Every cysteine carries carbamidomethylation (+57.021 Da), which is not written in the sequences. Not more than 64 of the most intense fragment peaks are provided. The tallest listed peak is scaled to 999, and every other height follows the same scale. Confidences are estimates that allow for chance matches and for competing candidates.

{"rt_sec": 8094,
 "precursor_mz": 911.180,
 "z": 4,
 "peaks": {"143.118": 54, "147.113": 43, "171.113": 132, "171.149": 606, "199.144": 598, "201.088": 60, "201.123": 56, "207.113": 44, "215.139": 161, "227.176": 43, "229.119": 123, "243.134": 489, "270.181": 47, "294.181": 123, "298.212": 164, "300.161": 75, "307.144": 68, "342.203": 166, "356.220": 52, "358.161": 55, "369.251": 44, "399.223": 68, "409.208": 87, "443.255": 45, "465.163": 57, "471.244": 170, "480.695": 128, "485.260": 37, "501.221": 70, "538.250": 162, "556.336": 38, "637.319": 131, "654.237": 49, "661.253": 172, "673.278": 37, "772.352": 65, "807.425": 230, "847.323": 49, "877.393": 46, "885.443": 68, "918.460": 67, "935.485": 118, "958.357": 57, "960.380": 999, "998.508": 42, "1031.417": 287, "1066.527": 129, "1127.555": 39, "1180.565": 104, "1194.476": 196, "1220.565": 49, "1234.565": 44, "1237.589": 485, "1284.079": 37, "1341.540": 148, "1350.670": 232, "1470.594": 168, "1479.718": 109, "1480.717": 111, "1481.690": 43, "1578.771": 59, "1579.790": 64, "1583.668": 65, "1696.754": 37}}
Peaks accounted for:
VA-CO internal: 143.118
y1: 147.113
VA internal: 171.113
a2: 171.149
b2: 199.144
AE internal: 201.088
DI-CO internal: 201.123
IE-CO internal: 215.139
LI internal: 227.176
DI internal: 229.119
IE internal: 243.134
VVA internal: 270.181
b3: 298.212
y2: 307.144
LIE internal: 356.220
b4: 369.251
VVAE internal: 399.223
SFDD internal: 465.163
y7^2: 480.695
y4: 501.221
y5: 661.253
y7: 960.380
y8: 1031.417
y9: 1194.476
y20^2: 1234.565
y21^2: 1284.079
y10: 1341.540
y11: 1470.594
y12: 1583.668
y13: 1696.754
Suggested sequence: VVVAESFDDIVNAEDKDVLIEFYAPW[+15.9949]CGHCK 0.45 or VVVAESFDDIVNAEDKDVLIEFYAP[+15.9949]WCGHCK 0.45
Species: Rattus norvegicus
Observed mass: 3640.691 Da

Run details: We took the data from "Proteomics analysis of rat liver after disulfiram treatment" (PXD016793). The sample comes from Rattus norvegicus. Sample details: strain: Sprague-Dawley; material: liver; treatment: none (standard diet alone); dose: 0 mg/kg body weight; medium: standard diet; time: 12 weeks. Digestion of the proteins employed trypsin. Fragmentation by HCD; spectra measured on Q Exactive.